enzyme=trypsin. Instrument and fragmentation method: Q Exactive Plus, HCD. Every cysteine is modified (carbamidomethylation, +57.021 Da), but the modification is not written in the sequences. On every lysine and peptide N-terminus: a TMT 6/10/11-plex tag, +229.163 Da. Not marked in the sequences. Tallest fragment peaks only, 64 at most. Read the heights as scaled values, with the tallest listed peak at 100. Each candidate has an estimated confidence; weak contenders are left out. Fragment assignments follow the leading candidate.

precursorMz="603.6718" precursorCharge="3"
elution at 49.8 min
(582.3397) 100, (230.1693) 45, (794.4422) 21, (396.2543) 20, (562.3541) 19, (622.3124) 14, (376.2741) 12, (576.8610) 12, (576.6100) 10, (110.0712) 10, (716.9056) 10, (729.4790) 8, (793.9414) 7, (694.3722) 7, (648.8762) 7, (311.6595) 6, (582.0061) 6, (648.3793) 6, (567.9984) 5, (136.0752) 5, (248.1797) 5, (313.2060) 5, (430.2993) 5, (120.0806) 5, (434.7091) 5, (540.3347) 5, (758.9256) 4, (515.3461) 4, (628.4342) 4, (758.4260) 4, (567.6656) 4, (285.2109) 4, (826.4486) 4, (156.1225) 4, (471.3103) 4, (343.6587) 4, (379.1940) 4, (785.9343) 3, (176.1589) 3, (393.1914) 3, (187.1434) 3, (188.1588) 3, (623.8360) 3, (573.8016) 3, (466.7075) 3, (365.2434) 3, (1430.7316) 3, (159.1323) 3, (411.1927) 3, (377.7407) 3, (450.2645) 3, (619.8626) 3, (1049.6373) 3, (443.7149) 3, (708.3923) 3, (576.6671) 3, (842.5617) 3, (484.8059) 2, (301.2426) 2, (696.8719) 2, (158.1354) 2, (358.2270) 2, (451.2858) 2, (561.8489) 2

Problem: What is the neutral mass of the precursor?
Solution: Multiplying (m/z − 1.00728) by 3 gives a neutral mass of 1807.994 Da.

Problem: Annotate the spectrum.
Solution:
| m/z | ion |
|---|---|
| 110.0712 | immonium H |
| 136.0752 | immonium Y |
| 230.1693 | tag ion |
| 343.6587 | b4++ |
| 365.2434 | y4-NH3++ |
| 376.2741 | y1 |
| 430.2993 | y5++ |
| 450.2645 | b2-CH4SO |
| 466.7075 | b6-H2O++ |
| 515.3461 | y2-NH3 |
| 562.3541 | y7++ |
| 582.3397 | precursor-CH4SO+++ |
| 619.8626 | y8++ |
| 622.3124 | b4-CH4SO |
| 628.4342 | y3-NH3 |
| 648.3793 | y9++ |
| 648.8762 | y9++ isotope |
| 708.3923 | y10-NH3++ |
| 716.9056 | y10++ |
| 729.4790 | y4-NH3 |
| 842.5617 | y5-NH3 |

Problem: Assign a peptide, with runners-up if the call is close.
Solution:
  M[Oxidation]HGDYTLTLRK (prob. 99%)

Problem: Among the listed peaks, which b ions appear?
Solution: b4.

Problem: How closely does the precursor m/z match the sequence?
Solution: Error in ppm: -4.7 (calculated m/z 603.6746).

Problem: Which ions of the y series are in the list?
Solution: y1, y5, y7, y8, y9 and y10.